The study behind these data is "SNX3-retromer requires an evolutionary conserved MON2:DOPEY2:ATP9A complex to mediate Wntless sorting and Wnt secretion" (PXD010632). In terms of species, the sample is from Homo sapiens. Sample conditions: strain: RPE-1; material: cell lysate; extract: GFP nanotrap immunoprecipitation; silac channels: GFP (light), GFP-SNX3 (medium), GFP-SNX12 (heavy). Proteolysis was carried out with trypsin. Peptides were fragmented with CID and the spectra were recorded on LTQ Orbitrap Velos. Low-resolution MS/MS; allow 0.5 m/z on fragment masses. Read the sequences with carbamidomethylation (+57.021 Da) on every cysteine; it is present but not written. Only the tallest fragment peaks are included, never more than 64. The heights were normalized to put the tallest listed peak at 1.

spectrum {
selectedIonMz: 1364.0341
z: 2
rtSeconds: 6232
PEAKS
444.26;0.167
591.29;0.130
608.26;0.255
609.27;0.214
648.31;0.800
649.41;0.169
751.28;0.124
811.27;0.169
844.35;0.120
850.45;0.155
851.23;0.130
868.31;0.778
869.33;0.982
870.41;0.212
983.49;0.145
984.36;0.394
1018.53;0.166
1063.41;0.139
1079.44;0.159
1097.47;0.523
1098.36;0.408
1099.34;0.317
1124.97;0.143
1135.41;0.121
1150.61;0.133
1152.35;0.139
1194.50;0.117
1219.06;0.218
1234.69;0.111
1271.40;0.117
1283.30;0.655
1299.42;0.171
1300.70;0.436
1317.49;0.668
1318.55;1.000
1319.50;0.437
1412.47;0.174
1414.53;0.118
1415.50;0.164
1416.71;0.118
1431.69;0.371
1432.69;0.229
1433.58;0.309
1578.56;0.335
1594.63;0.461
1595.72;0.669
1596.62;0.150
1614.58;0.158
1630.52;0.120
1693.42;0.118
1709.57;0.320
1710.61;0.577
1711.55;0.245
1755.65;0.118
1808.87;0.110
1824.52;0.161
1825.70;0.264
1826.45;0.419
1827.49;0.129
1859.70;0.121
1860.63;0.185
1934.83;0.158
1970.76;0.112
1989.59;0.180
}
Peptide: GAYGGGYGGYDDYNGYNDGYGFGSDR[+10.0083], 0.90
Mods: a heavy SILAC label on R26
Formula: C113[13C]6H149N27[15N]4O44
Monoisotopic mass: 2726.0457 Da
Precursor mass error: +2.9 ppm
Share of listed intensity explained: 37%
Backbone bonds with an ion: 11 of 25
Source protein: Heterogeneous nuclear ribonucleoprotein H (HNRNPH1, P31943)
Precursor neutral mass: 2726.054 Da
Order not shown by the fragments: G1-D11, G15-Y16, G23-R26
Peaks accounted for:
- 648.31: y6
- 868.31: y8
- 1317.49: y12
- 1097.47: y10
- 1594.63: y14
- 1098.36: y10 iso1
- 1431.69: y13
- 1709.57: y15
- 608.26: b7-H2O
- 1432.69: y13 iso1
- 811.27: y7
- 649.41: y6 iso1
- 444.26: y4
- 1018.53: b11
- 1079.44: y10-H2O
- 850.45: y8-H2O
- 983.49: y9
- 591.29: y5
- 1859.70: b18
- 1630.52: b16
- 1414.53: y13-NH3
- 1970.76: y17-NH3